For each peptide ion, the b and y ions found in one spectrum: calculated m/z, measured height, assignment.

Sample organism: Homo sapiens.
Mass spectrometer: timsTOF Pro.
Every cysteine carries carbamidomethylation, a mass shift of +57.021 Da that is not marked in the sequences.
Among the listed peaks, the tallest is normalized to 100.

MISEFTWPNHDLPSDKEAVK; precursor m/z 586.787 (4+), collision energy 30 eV
493.78 / 73 = y9++
574.36 / 65 = y5
676.84 / 66 = y12++
725.37 / 100 = y13++
818.41 / 41 = y14++
873.47 / 56 = y8
986.55 / 55 = y9
1101.58 / 39 = y10
1238.64 / 41 = y11

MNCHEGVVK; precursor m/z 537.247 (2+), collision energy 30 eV
402.27 / 90 = y4
406.12 / 38 = b3
531.31 / 65 = y5
668.37 / 82 = y6
729.24 / 64 = b6
828.31 / 100 = b7
828.40 / 42 = y7
927.38 / 49 = b8
942.45 / 74 = y8

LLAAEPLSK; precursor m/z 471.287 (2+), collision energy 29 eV
444.28 / 50 = y4
573.32 / 58 = y5
644.36 / 61 = y6
715.40 / 100 = y7
828.48 / 75 = y8